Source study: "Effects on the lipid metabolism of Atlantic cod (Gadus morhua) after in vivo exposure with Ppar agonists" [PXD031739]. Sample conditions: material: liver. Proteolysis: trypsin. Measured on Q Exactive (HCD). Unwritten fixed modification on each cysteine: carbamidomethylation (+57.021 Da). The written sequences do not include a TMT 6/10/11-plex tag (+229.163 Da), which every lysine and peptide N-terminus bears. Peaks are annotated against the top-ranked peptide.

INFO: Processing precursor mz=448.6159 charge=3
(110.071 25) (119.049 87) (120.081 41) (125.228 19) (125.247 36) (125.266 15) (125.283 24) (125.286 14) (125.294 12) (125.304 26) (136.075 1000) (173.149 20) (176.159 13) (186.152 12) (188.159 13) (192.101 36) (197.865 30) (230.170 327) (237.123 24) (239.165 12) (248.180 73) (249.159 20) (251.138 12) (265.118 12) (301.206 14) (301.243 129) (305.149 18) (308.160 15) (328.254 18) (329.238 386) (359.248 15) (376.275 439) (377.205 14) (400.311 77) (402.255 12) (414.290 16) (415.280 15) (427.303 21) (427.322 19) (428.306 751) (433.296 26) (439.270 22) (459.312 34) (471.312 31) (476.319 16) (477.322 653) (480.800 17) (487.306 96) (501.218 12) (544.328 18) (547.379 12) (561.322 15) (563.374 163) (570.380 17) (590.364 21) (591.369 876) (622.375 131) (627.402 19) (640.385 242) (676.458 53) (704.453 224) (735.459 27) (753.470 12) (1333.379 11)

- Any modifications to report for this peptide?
  Modifications to report: none.

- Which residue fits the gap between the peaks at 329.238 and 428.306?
  The match is valine (V): gap 99.068, residue mass 99.068.

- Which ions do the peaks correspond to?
  imm. Y at 136.08 | b3 at 591.37 | b2 at 428.31 | y2 at 477.32 | y1 at 376.28 | b1 at 329.24 | intact tag at 230.17 | y3 at 640.39 | b4 at 704.45 | a3 at 563.37 | y3-H2O at 622.38 | a1 at 301.24 | a2 at 400.31 | a4 at 676.46 | y2-H2O at 459.31 | y4-H2O at 735.46 | internal YT-CO at 237.12 | y1-NH3 at 359.25 | internal YT at 265.12 | y4 at 753.47 | y2++ at 239.17

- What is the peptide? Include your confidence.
  1. VVYLYTK - 0.99

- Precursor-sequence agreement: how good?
  Calc. m/z 448.6161, error -0.6 ppm.

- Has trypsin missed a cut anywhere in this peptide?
  No missed sites.

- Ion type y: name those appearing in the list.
  y1, y2, y3 and y4.

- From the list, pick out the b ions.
  b1, b2, b3 and b4.